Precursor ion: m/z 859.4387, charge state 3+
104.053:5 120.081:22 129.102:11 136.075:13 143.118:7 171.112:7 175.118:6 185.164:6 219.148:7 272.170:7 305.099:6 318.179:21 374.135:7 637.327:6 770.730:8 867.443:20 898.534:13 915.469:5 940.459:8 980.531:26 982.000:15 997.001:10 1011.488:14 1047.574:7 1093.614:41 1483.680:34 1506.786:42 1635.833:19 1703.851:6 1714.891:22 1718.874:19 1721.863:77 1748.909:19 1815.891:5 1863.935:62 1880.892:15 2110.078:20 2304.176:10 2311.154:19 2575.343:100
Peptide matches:
1. THLRDMIILPEM[Oxidation]VGSMVGVYNGK - 0.85
Formula: C112H186N30O33S3; Calculated monoisotopic mass: 2575.2961 Da; Precursor mass error: -0.7 ppm; Intensity explained: 26%; Bond coverage: 6 of 22; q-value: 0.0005
Fragment ions: 104.053 is Imm-M | 129.102 is y1-H2O | 136.075 is Imm-Y | 318.179 is y3 | 374.135 is int. PEM[Oxidation] | 637.327 is y6 | 867.443 is b7 | 980.531 is b8 | 1011.488 is y10 | 1093.614 is b9 | 1483.680 is y14

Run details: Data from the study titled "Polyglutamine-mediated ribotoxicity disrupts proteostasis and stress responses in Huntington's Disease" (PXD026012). The study's record names Homo sapiens and Mus musculus. The sample: method: HCD, Orbitrap MS/MS peak list (MaxQuant). Digest: trypsin. These are deconvoluted peaks, so an ion of higher charge, the precursor included, can appear at its 1+ m/z.